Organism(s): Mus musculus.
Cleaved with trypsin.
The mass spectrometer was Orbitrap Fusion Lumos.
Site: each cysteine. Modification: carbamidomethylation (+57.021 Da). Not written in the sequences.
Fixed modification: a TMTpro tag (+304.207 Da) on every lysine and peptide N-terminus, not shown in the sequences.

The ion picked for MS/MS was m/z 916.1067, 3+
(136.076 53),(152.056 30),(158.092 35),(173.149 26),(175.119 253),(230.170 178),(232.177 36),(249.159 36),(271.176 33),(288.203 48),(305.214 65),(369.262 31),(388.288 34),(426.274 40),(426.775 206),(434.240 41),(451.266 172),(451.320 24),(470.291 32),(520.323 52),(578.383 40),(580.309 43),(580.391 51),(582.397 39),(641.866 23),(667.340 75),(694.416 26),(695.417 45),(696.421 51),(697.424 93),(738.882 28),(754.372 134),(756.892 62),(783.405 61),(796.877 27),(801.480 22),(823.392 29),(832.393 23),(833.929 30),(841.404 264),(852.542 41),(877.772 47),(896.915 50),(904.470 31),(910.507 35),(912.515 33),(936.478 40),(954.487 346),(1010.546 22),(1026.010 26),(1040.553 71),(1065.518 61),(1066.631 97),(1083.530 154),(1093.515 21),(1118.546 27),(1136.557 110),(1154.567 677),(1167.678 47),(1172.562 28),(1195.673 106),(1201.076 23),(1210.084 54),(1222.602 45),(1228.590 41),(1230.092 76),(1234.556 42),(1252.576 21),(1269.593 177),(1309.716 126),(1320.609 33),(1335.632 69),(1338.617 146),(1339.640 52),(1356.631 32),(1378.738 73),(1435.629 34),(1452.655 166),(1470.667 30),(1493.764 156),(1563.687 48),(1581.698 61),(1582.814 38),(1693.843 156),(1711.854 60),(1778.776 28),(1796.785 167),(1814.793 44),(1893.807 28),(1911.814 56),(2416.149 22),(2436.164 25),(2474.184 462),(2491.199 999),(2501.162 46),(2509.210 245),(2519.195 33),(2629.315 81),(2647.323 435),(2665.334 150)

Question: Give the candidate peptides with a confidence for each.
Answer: KDSQENS[Phospho]DAELSSSEYIR, 98%

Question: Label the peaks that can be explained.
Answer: 136.076 [immonium Y], 158.092 [y1-NH3], 175.119 [y1], 271.176 [y2-NH3], 288.203 [y2], 305.214 [tag ion], 369.262 [b1 2+], 426.775 [b2 2+], 434.240 [y3-NH3], 451.266 [y3], 470.291 [b3 2+], 580.309 [y4], 667.340 [y5], 754.372 [y6], 783.405 [b9-H3PO4 2+], 796.877 [b8 2+], 823.392 [y7-H2O], 832.393 [b9 2+], 841.404 [y7], 852.542 [b2], 896.915 [b10 2+], 904.470 [b11-H3PO4 2+], 936.478 [y8-H2O], 954.487 [y8], 1065.518 [y9-H2O], 1083.530 [y9], 1136.557 [y10-H2O], 1154.567 [y10], 1252.576 [y11-NH3], 1269.593 [y11], 1338.617 [y12-H3PO4], 1452.655 [y13-H3PO4], 1581.698 [y14-H3PO4], 1796.785 [y16-H3PO4], 1911.814 [y17-H3PO4]